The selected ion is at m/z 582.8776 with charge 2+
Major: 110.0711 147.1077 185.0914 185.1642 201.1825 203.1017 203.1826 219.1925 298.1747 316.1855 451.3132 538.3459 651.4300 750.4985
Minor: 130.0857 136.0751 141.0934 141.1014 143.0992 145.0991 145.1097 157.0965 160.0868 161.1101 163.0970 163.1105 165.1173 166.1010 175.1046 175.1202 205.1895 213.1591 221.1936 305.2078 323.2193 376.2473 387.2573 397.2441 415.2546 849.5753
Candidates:
1) TTLVVISK(+304.21) [very strong]
Modified residues: an iTRAQ 8-plex tag on K8
Chemical formula: C46[13C]7H97N12[15N]O15
Calculated mass: 1163.7432 Da
Share of listed intensity explained: 51%
Ions assigned: y1 = 451.31, y2 = 538.35, y3 = 651.43, y4 = 750.50, y5 = 849.58, b2 = 203.10, b3 = 316.19, b4 = 415.25, b2-H2O = 185.09, b3-H2O = 298.17, b4-H2O = 397.24, a2 = 175.10, a4 = 387.26, int. LV-CO = 185.16, int. LV = 213.16

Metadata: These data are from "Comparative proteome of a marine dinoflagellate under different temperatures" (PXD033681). Source organism: Prorocentrum donghaiense. Conditions of this sample: material: cells; medium: K medium in filtered seawater (30 psu); itraq mix: 19, 22, 25 and 28 °C, two biological replicates each. Peptides were generated by digestion with trypsin. Instrument: Q Exactive (fragmentation by HCD).